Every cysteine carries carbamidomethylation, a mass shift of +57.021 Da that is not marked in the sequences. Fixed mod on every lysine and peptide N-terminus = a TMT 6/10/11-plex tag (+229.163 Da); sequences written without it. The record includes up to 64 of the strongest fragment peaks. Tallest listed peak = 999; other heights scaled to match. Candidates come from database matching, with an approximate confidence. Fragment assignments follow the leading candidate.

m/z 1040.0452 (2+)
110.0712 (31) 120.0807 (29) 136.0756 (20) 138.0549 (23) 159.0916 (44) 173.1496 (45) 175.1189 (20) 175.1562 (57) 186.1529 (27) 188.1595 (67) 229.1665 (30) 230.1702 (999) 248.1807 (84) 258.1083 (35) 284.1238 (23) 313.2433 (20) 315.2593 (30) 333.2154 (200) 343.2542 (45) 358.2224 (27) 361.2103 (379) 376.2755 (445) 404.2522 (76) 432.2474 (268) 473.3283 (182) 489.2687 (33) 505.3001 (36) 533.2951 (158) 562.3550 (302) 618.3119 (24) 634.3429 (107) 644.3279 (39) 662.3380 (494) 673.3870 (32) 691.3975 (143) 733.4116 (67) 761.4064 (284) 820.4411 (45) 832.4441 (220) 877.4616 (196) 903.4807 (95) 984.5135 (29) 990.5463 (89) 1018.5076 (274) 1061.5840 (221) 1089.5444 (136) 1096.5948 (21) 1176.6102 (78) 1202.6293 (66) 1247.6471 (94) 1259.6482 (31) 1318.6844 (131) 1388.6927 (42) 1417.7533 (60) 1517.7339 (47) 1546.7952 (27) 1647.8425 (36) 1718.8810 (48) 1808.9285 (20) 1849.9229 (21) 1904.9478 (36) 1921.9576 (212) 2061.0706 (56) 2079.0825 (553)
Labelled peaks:
m/z 159.09: Imm-W
m/z 230.17: intact tag
m/z 258.11: int AAD
m/z 333.22: a1
m/z 361.21: b1
m/z 376.28: y1
m/z 404.25: a2
m/z 432.25: b2
m/z 505.30: a3
m/z 533.30: b3
m/z 562.36: y2
m/z 634.34: a4
m/z 644.33: b4-H2O
m/z 662.34: b4
m/z 673.39: y3-H2O
m/z 691.40: y3
m/z 733.41: a5
m/z 761.41: b5
m/z 820.44: y4
m/z 832.44: b6
m/z 877.46: y5
m/z 903.48: b7
m/z 990.55: y6
m/z 1018.51: b8
m/z 1061.58: y7
m/z 1089.54: b9
m/z 1176.61: y8
m/z 1202.63: b10
m/z 1247.65: y9
m/z 1259.65: b11
m/z 1318.68: y10
m/z 1388.69: b12
m/z 1417.75: y11
m/z 1517.73: b13
m/z 1546.80: y12
m/z 1647.84: y13
m/z 1718.88: y14
m/z 2079.08: precursor
First choice: MATEVAADALGEEWK
ID confidence: high
Next best: -
PTMs: only the fixed ones; Calculated monoisotopic mass: 2078.0760 Da; Precursor mass error: -0.1 ppm; Explained intensity: 84%; Bond coverage: 14 of 14; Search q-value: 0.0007; Source protein: Small ribosomal subunit protein eS6 (RPS6, P62753); Residues: 32-46; Taxon: Homo sapiens

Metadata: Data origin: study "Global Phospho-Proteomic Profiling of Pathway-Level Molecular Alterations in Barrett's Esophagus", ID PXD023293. Source organism: Homo sapiens. The sample: material: esophageal biopsy; multiplexed: Barrett's esophagus, paired adjacent normal and non-Barrett's control biopsies. Protease: trypsin. Mass spectrometer used: Q Exactive HF-X. Peaks come from MaxQuant's processed lists, in which most multiply charged fragments are given as 1+.